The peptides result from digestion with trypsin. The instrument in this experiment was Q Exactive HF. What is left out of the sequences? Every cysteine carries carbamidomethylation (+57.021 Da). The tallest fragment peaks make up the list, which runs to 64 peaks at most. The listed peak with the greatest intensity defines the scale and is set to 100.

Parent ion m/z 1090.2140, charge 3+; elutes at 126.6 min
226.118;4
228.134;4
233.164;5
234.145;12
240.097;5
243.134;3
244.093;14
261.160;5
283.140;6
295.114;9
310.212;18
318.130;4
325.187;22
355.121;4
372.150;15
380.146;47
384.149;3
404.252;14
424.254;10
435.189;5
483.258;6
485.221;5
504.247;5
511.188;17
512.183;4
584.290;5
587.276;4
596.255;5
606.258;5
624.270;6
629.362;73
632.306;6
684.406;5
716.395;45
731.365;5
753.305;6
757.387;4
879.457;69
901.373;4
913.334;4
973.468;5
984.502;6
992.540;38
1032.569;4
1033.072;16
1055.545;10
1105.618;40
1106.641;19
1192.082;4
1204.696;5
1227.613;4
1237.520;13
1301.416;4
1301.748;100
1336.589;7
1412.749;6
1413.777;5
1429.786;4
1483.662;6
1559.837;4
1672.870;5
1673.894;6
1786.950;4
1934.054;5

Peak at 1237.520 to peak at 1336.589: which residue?
Here the gap is 99.069, a match for valine (V) with its residue mass of 99.068.

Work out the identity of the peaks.
226.118: QP internal
228.134: NL internal
233.164: FI-CO internal
234.145: y2+
243.134: IE internal
244.093: NE internal
261.160: FI internal
283.140: PQG internal
295.114: YM internal
310.212: PVL internal
325.187: PNL internal
372.150: NEQ internal
380.146: b3+
404.252: y4+
424.254: PNLV internal
483.258: PQGLS internal
485.221: CPNL internal
504.247: FINE internal
511.188: b4+
606.258: b5-H2O+
624.270: b5+
629.362: y6+
684.406: PNLVFI internal
716.395: y7+
753.305: b6+
879.457: y8+
913.334: b7+
992.540: y9+
1105.618: y10+
1204.696: y11+
1237.520: b10+
1301.748: y12+
1336.589: b11+
1483.662: b12+

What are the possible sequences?
SEYMIECPNLVFINEQPVLIYSPQGLSK
Confidence: 0.99

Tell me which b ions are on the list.
b3, b4, b5, b6, b7, b10, b11 and b12.